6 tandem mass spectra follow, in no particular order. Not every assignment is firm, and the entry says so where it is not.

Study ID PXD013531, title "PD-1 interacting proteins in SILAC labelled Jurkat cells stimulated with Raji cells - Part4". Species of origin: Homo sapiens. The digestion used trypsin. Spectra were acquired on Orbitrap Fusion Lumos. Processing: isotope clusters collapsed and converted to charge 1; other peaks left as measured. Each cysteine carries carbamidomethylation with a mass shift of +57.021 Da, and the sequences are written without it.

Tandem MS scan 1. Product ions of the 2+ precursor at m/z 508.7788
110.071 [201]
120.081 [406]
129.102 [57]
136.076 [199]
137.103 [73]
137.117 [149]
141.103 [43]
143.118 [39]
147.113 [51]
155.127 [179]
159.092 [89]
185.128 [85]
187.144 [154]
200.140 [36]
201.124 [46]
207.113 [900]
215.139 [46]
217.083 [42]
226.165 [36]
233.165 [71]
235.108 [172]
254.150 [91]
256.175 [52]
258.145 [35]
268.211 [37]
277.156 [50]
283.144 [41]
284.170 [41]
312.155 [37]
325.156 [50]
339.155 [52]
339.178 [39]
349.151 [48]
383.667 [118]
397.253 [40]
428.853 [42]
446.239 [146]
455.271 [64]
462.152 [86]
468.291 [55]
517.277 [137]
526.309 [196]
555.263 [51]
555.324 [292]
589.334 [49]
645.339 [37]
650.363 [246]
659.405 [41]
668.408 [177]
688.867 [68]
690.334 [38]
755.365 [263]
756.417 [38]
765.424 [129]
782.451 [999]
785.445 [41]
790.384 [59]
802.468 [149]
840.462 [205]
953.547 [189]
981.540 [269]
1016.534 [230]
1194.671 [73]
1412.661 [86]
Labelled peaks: 155.127 y1 +K(+8) | 284.170 y2 +E | 397.253 y3 +L | 468.291 y4 +A | 555.324 y5 +S | 668.408 y6 +L | 782.451 y7 +N | 235.108 b2 +SF | 349.151 b3 +N | 137.117 y1-H2O | 765.424 y7-NH3 | 207.113 a2 | 185.128 int(AL) | 201.124 int(LS) | 120.081 imm(F)
Candidate: SFNLSALEK(+8)
ID confidence: confident
PTMs: a heavy SILAC label on K9 | Monoisotopic mass: 1015.5430 Da | Backbone bonds with an ion: 7 of 8 | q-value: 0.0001 | Species: Homo sapiens | Precursor neutral mass: 1015.543 Da | Residues whose order the peaks leave open: S1-F2

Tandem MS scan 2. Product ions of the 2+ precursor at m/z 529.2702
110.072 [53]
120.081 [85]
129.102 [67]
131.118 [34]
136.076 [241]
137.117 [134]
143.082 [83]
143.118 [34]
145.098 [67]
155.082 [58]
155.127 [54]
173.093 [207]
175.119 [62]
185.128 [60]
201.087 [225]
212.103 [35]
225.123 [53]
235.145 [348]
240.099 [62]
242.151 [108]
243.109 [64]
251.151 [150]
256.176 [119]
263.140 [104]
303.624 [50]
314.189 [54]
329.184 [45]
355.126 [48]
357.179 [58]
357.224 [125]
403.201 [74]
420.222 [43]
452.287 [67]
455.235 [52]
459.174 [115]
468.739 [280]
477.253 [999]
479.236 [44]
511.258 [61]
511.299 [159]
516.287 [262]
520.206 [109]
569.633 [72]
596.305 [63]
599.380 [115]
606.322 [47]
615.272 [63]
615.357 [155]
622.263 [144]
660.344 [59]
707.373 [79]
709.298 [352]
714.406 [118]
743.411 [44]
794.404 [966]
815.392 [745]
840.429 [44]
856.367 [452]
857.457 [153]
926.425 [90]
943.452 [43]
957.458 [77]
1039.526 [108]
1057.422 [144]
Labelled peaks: 185.128 y1 +R(+10) | 403.201 y3 +AM(ox) | 516.287 y4 +L | 615.357 y5 +V | 743.411 y6 +Q | 857.457 y7 +N | 201.087 b2 +AE | 452.287 y4-CH4SO | 840.429 y7-NH3 | 173.093 a2
Candidate: AENQVLAM(ox)R(+10)
ID confidence: fairly confident
PTMs: oxidation on M8 and a heavy SILAC label on R9 | Monoisotopic mass: 1056.5261 Da | Backbone bonds with an ion: 6 of 8 | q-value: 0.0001 | Species: Homo sapiens | Precursor neutral mass: 1056.526 Da | Residues whose order the peaks leave open: A1-E2, A7-M8

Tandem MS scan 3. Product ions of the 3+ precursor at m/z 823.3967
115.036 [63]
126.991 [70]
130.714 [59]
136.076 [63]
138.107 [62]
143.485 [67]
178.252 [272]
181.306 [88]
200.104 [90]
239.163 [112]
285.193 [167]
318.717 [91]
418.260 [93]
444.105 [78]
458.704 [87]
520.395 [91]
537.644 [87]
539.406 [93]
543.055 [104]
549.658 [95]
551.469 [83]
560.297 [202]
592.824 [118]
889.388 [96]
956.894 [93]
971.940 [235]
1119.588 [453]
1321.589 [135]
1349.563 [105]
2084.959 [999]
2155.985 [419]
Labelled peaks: none made
Candidate: no reliable match
Precursor neutral mass: 2467.168 Da

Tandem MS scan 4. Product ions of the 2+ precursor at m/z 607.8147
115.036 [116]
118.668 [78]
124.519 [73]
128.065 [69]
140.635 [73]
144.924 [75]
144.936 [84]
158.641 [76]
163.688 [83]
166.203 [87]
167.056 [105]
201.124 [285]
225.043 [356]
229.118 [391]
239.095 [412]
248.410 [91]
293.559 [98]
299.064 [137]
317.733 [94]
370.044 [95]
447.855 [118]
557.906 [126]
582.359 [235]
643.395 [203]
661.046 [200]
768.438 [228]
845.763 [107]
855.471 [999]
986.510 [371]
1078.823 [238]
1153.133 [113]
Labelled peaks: 582.359 y5 | 768.438 y6 +W | 855.471 y7 +S | 986.510 y8 +M | 229.118 b2 +DL | 201.124 a2
Candidate: DLMSWINGIR(+10)
ID confidence: fairly confident
PTMs: a heavy SILAC label on R10 | Monoisotopic mass: 1213.6153 Da | Backbone bonds with an ion: 4 of 9 | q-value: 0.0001 | Species: Homo sapiens | Precursor neutral mass: 1213.615 Da | Residues whose order the peaks leave open: D1-L2, I6-R10

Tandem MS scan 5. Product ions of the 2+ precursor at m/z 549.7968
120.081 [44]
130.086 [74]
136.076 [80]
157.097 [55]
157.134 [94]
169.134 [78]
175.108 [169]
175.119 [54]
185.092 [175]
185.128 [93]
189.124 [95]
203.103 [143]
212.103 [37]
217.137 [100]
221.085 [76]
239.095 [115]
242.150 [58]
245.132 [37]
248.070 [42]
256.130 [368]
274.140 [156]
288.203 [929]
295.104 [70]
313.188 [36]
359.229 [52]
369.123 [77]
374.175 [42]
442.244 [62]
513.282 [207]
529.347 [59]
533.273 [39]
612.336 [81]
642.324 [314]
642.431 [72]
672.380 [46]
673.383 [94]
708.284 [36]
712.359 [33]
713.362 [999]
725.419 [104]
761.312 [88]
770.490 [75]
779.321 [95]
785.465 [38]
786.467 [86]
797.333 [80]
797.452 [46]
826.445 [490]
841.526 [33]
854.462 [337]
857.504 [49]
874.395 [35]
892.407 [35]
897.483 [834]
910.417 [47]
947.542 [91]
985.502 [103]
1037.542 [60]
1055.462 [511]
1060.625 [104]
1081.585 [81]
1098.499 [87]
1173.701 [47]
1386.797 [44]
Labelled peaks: 185.128 y1 +R(+10) | 612.336 y5 | 725.419 y6 +L | 854.462 y7 +E | 985.502 y8 +M | 245.132 b2 +LM | 374.175 b3 +E | 217.137 a2
Candidate: LMELQEAVR(+10)
ID confidence: leaning
Precursor neutral mass: 1097.579 Da

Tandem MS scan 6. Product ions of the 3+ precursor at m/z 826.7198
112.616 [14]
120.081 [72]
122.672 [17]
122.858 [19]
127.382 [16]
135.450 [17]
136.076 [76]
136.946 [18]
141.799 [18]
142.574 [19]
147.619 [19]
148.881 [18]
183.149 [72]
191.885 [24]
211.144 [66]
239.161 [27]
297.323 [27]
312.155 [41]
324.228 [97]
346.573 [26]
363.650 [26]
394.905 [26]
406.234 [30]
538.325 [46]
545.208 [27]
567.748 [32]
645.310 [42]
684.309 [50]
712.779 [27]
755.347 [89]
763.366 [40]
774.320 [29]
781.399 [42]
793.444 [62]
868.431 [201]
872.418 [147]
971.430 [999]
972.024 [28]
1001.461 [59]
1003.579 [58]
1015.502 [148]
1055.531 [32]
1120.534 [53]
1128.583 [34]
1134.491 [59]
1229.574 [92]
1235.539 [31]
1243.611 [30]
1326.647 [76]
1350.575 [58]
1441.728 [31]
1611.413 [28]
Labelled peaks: 645.310 y5 | 971.430 y8 +PND | 1134.491 y9 +Y | 567.748 y9++ | 1235.539 y10 +T | 1350.575 y11 +D | 684.309 b6 | 755.347 b7 +A | 868.431 b8 +I | 1015.502 b9 +F | 1128.583 b10 +L | 1243.611 b11 +D | 1326.647 b12-H2O | 120.081 imm(F) | 136.076 imm(Y)
Candidate: DNFHGLAIFLDTYPNDETTER(+10)
ID confidence: fairly confident
PTMs: a heavy SILAC label on R21 | Monoisotopic mass: 2477.1375 Da | Backbone bonds with an ion: 9 of 20 | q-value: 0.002 | Species: Homo sapiens | Precursor neutral mass: 2477.138 Da | Residues whose order the peaks leave open: D1-L6, P14-D16, E17-R21